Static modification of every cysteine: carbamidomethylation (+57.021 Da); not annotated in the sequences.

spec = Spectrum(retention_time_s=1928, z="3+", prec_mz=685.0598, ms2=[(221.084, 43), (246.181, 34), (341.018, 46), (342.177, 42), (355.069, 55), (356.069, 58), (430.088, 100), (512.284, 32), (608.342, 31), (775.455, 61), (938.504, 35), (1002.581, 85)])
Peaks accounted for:
m/z 1002.58: y10
m/z 775.46: y7
m/z 342.18: b3
m/z 938.50: b10
m/z 246.18: y2
m/z 512.28: b5
m/z 608.34: b6-NH3
Sequence: VNQLGIGAQGLGGLTTVLDVK - strong
Molecular formula: C90H157N25O29
Theoretical neutral mass: 2052.1579 Da
Precursor error: -0.2 ppm
Share of listed intensity explained: 52%
Bonds covered: 6 of 20
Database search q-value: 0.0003
Residues the ladder does not order: V1-Q3, L4-G5, I6-G10, G12-L14, T15-D19, V20-K21

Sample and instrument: Metaproteomic analysis of biological traces recovered from historical garments to identify proteins from humans, microbes and other organisms. Thirteen textile samples were analysed. Proteins briefly run into SDS-PAGE, excised as a single band, trypsin-digested; peptides analysed by LC-MS/MS on an Orbitrap Astral. Recorded for this sample: material: biological traces on historical clothing; extract: SDS-PAGE single band, trypsin digest. The protease used was trypsin. Instrument for these spectra: Orbitrap Astral.